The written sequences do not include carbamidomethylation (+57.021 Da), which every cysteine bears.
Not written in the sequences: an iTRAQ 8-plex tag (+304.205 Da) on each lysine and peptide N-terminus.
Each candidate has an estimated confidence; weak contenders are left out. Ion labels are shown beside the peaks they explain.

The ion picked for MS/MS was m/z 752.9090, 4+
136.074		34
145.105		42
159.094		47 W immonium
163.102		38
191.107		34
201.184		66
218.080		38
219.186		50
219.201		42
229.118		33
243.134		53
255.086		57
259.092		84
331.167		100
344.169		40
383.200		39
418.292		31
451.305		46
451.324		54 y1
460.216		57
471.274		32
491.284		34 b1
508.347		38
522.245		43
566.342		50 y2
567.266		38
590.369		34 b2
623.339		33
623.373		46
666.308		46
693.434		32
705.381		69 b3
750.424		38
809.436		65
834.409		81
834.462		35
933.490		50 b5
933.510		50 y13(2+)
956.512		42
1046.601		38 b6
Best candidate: WVDEVIPDAPWVITQEFIDK 0.90
Calculated mass: 3007.6156 Da; Intensity explained: 23%; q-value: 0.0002; Source protein: choline-phosphate cytidylyltransferase (Ahy_A04g020628, A0A445DID6); Protein positions: 137-156; Species: Arachis hypogaea; Residues the ladder does not order: E4-V5, D8-I18

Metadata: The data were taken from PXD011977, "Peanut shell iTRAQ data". Origin (species): Arachis hypogaea. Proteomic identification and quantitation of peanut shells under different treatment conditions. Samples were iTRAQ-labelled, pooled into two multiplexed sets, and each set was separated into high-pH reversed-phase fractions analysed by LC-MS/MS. Sample conditions: run type: fraction series; material: shell; extract: high-pH reversed-phase peptide fraction; itraq channels: mixed treatment conditions. Cleaved with trypsin. Analysis was carried out on TripleTOF 5600.